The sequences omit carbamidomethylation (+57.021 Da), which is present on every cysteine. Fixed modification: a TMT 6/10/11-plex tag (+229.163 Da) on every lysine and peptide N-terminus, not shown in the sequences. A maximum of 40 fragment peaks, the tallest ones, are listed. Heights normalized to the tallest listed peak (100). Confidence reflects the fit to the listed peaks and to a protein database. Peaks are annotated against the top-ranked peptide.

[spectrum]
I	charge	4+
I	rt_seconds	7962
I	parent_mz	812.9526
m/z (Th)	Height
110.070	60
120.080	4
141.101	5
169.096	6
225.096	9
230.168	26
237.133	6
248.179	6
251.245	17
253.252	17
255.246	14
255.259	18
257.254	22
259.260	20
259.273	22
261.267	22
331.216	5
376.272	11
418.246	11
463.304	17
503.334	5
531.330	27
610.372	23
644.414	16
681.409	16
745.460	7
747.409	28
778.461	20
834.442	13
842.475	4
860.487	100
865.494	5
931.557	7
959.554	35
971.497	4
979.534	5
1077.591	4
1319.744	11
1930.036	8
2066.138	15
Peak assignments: 376.272 y1 | 463.304 y2 | 610.372 y3 | 681.409 y4 | 778.461 y5 | 865.494 y6 | 979.534 y7 | 1319.744 y11 | 2066.138 y18 | 331.216 b1 | 418.246 b2 | 531.330 b3 | 644.414 b4 | 745.460 b5 | 860.487 b6 | 959.554 b7 | 1930.036 b16 | 842.475 b6-H2O | 1077.591 b19-NH3++ | 503.334 a3 | 931.557 a7 | 141.101 int(PA-CO) | 169.096 int(PA) | 225.096 int(HS) | 237.133 int(VH) | 110.070 Imm-H | 120.080 Imm-F | 230.168 whole tag
Shortlist:
1. TSILTDVHSPAPIRPN[+0.9840]GIAVNSPAFSK (0.90)
Matched intensity: 70%
Bond coverage: 16 of 26
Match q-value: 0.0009
Protein match: Endothelin-converting enzyme 1 (MGAL_10B028404, A0A8B6C8M8)
Residues: 734-760
Neutral mass: 3247.781 Da
Residues the ladder does not order: H8-S9, P10-N16, G17-V20

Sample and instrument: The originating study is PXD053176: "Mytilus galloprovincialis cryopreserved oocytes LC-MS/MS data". Sample species: Mytilus galloprovincialis. Sample details: material: oocytes; multiplexed conditions: seawater control, DMSO 1.5 M, ethylene glycol 1.5 M, each cryoprotectant with flash freezing or monitored slow freezing; fraction: 7. enzyme=trypsin. The peptides were measured on LTQ Orbitrap Elite.